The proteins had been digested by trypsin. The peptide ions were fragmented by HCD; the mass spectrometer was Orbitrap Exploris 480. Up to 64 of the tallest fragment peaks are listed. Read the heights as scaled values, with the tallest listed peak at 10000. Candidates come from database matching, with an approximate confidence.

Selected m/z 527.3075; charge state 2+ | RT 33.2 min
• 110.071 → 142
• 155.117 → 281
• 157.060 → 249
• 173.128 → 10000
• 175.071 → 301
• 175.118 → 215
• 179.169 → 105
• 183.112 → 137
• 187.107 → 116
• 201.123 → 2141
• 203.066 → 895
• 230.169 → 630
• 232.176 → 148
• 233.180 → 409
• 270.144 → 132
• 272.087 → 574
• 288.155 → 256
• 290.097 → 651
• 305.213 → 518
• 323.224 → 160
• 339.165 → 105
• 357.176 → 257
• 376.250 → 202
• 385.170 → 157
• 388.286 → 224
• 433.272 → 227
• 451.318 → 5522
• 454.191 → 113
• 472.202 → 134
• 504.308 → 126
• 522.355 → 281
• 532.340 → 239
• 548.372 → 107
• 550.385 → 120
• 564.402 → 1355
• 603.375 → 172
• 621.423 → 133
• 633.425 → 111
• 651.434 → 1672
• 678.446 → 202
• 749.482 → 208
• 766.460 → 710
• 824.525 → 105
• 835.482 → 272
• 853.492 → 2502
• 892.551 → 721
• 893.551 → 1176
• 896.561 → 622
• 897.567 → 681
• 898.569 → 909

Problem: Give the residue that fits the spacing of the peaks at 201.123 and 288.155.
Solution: A gap of 87.032 fits serine (S), residue mass 87.032.

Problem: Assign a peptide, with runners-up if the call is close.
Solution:
1. TVSDSIK[TMTpro] | very strong

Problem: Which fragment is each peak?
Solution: 173.128 [a2], 175.071 [internal SD-CO], 183.112 [b2-H2O], 187.107 [internal VS], 201.123 [b2], 203.066 [internal SD], 270.144 [b3-H2O], 272.087 [internal SDS-H2O], 288.155 [b3], 290.097 [internal SDS], 305.213 [tag ion], 385.170 [b4-H2O], 451.318 [y1], 472.202 [b5-H2O], 564.402 [y2], 633.425 [y3-H2O], 651.434 [y3], 766.460 [y4], 835.482 [y5-H2O], 853.492 [y5]